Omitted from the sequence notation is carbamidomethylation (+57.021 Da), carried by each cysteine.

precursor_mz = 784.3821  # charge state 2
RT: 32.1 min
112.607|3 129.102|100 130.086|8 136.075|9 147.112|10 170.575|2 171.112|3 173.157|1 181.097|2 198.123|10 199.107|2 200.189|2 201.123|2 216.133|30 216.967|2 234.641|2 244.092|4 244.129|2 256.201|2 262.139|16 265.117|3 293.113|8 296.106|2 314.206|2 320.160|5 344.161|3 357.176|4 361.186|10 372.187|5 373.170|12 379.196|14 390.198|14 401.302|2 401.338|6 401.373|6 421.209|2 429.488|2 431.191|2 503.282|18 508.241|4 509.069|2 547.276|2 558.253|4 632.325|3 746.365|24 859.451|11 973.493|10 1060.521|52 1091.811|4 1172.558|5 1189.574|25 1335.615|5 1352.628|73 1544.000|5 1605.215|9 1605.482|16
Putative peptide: SKYESNLNELQDK (99%)
Modifications: none; Elemental formula: C66H106N18O26; Calculated mass: 1566.7526 Da; Intensity explained: 83%; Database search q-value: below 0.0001; Observed mass: 1566.750 Da; Order not fixed by the main ion series: S1-K2
What each peak is:
y1-H2O: 129.10
y1-NH3: 130.09
imm Y: 136.08
y1: 147.11
b2-H2O: 198.12
b2-NH3: 199.11
b2: 216.13
internal NE: 244.09
y2-H2O: 244.13
y2: 262.14
internal YE-CO: 265.12
internal YE: 293.11
internal LNE: 357.18
b3-H2O: 361.19
y3-H2O: 372.19
y3-NH3: 373.17
b3: 379.20
y3: 390.20
internal KYE: 421.21
y4: 503.28
b4: 508.24
y5: 632.33
y6: 746.37
y7: 859.45
y8: 973.49
y9: 1060.52
y10: 1189.57
y11-NH3: 1335.62
y11: 1352.63

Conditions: The origin of the sample is Schistosoma mansoni. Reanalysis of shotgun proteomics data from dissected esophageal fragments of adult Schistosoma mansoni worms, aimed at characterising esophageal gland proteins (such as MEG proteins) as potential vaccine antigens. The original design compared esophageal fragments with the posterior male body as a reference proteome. The sample: material: esophageal fragment of adult worm; time: adult, 45 days after mouse infection. Proteins were proteolysed with trypsin. What were the spectra measured on? Q Exactive HF.